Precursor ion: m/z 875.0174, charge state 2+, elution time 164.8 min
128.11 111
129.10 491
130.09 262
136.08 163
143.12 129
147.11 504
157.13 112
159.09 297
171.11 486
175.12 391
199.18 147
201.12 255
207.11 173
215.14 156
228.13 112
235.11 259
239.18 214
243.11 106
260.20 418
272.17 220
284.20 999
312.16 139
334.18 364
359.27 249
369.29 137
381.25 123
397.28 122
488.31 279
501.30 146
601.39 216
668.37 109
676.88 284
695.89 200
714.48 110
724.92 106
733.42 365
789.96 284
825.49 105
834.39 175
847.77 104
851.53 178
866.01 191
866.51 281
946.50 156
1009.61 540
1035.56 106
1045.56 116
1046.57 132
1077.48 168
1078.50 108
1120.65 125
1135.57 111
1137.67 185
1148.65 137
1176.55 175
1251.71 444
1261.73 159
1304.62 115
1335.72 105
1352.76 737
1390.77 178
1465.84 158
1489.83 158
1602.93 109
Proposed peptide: VALLTNQGTHIIEVLK
Conf.: near certain, 99%
Chemical formula: C79H137N21O23
Explained intensity: 68%
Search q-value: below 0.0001
Observed mass: 1748.020 Da
Order not fixed by the main ion series: G8-T9
Annotated peaks:
m/z 129.10: y1-H2O
m/z 130.09: y1-NH3
m/z 143.12: a2
m/z 147.11: y1
m/z 171.11: b2
m/z 215.14: internal-LT
m/z 243.11: internal-NQ
m/z 260.20: y2
m/z 284.20: b3
m/z 359.27: y3
m/z 369.29: a4
m/z 397.28: b4
m/z 488.31: y4
m/z 601.39: y5
m/z 668.37: y12-NH3++
m/z 676.88: y12++
m/z 695.89: b13++
m/z 714.48: y6
m/z 733.42: y13++
m/z 789.96: y14++
m/z 825.49: y15++
m/z 851.53: y7
m/z 866.01: p-H2O++
m/z 866.51: p-NH3++
m/z 1009.61: y9
m/z 1035.56: b10
m/z 1120.65: a11
m/z 1137.67: y10
m/z 1148.65: b11
m/z 1251.71: y11
m/z 1261.73: b12
m/z 1335.72: y12-NH3
m/z 1352.76: y12
m/z 1390.77: b13
m/z 1465.84: y13
m/z 1489.83: b14
m/z 1602.93: b15

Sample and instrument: Sample: Drosophila melanogaster. Conditions of this sample: strain: S2R+; material: cells; genotype: control knockdown (lacZ dsRNA). Proteins were subjected to digestion with trypsin. Acquired on Q Exactive Plus with HCD.